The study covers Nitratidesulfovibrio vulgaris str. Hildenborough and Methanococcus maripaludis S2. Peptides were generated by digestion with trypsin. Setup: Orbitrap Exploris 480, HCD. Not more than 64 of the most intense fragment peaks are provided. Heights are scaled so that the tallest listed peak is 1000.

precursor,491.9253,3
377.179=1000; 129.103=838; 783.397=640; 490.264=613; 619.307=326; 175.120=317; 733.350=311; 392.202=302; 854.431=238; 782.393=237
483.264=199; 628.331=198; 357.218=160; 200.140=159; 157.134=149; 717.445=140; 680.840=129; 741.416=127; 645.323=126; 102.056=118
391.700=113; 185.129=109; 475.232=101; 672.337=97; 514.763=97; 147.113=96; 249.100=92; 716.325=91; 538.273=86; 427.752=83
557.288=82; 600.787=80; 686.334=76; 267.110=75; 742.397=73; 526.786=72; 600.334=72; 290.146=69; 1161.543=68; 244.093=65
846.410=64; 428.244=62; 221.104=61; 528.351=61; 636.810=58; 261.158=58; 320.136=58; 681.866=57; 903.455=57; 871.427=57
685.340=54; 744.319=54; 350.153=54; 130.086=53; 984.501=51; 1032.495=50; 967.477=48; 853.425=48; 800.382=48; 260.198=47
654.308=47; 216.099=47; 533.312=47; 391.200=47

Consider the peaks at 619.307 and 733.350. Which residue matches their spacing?
For a gap of 114.043, the match is asparagine (N), with residue mass 114.043.

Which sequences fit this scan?
IAKEEGLNEISDR [99%]

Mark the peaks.
175.120  y1+
290.146  y2+
377.179  y3+
490.264  y4+
619.307  y5+
733.350  y6+
903.455  y8+
1032.495  y9+
1161.543  y10+
645.323  y11++
680.840  y12++
185.129  b2+
628.331  b6+
741.416  b7+
984.501  b9+
716.325  y6-NH3+
636.810  y11-NH3++
967.477  b9-NH3+
157.134  a2+
600.334  a6+
200.140  internal-AK
216.099  internal-NE-CO
244.093  internal-NE
102.056  E immonium

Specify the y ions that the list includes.
y1, y2, y3, y4, y5, y6, y8, y9, y10, y11 and y12.